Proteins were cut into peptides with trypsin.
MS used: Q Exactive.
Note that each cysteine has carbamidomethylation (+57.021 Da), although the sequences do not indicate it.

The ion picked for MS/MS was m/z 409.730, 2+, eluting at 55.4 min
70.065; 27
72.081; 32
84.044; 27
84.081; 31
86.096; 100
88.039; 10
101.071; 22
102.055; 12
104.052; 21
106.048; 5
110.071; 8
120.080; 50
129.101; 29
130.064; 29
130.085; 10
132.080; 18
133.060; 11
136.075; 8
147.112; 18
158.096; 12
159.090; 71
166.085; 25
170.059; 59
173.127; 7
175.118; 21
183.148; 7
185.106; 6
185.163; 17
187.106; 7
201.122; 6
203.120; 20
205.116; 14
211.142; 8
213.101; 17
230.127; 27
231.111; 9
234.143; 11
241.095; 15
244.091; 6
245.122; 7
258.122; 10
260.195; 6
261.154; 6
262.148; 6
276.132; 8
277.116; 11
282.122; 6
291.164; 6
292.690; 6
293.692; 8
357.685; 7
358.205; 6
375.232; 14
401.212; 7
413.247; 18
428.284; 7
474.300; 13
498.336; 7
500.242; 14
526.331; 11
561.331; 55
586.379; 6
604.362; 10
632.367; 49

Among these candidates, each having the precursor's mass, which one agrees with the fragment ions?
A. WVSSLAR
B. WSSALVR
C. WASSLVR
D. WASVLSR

Option: D; peptide: WASVLSR. Matching the b and y ions to the spectrum gives 2 for A, 2 for B, 5 for C and 7 for D.

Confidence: 99%
Fragment annotation:
86.096  L/I immonium
159.090  W immonium
561.331  y5
632.367  y6
72.081  V immonium
230.127  a2
175.118  y1
375.232  y3
474.300  y4
258.122  b2
245.122  y2-NH3
401.212  p-NH3++
262.148  y2
358.205  y3-NH3